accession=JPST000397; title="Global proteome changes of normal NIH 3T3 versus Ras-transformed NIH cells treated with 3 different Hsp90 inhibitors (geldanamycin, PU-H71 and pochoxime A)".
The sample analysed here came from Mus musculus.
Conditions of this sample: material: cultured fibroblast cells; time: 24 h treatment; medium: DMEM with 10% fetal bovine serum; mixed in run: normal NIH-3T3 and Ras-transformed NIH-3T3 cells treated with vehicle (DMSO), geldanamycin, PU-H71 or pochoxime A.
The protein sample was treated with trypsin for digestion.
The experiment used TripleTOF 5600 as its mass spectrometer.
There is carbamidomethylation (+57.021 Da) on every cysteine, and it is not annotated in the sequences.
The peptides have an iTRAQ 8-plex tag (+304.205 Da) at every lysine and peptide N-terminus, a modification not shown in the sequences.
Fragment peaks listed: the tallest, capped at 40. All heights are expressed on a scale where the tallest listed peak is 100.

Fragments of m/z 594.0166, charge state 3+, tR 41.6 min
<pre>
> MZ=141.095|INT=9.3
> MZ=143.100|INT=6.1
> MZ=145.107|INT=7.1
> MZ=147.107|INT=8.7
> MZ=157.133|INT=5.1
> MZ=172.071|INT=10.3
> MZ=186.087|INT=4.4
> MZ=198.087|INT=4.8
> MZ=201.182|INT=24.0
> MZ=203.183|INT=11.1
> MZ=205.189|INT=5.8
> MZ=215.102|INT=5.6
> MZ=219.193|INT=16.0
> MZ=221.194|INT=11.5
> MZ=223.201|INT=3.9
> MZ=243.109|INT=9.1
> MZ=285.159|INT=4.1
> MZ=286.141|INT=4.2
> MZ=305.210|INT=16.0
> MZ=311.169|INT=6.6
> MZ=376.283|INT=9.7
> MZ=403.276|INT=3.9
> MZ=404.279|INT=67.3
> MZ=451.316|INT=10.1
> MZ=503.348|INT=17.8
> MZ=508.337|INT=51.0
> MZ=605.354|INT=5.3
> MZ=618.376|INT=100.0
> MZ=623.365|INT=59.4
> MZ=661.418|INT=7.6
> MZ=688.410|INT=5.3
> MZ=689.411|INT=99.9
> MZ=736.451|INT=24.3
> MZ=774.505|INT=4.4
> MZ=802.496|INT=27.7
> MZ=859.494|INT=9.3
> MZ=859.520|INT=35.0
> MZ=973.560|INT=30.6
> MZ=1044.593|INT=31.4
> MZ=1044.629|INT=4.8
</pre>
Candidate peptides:
#1 VVDALGNAIDGK, confident
Formula: C64[13C]14H134N20[15N]2O24 | Calculated monoisotopic mass: 1779.0352 Da | Source protein: ATP synthase F(1) complex subunit alpha, mitochondrial (Atp5f1a, Q03265) | Protein positions: 150-161 | Species: Mus musculus | Neutral mass: 1779.028 Da | Order taken from the database: none
Marked peaks: 451.32 = y1 +K | 508.34 = y2 +G | 623.37 = y3 +D | 736.45 = y4 +I | 404.28 = b1 +V | 503.35 = b2 +V | 618.38 = b3 +D | 689.41 = b4 +A | 802.50 = b5 +L | 859.52 = b6 +G | 973.56 = b7 +N | 1044.59 = b8 +A | 605.35 = y3-18 | 376.28 = a1 | 661.42 = a4 | 774.51 = a5 | 172.07 = internal-GN | 186.09 = internal-NA | 215.10 = internal-VD | 243.11 = internal-GNA | 286.14 = internal-VDA | 305.21 = cleaved tag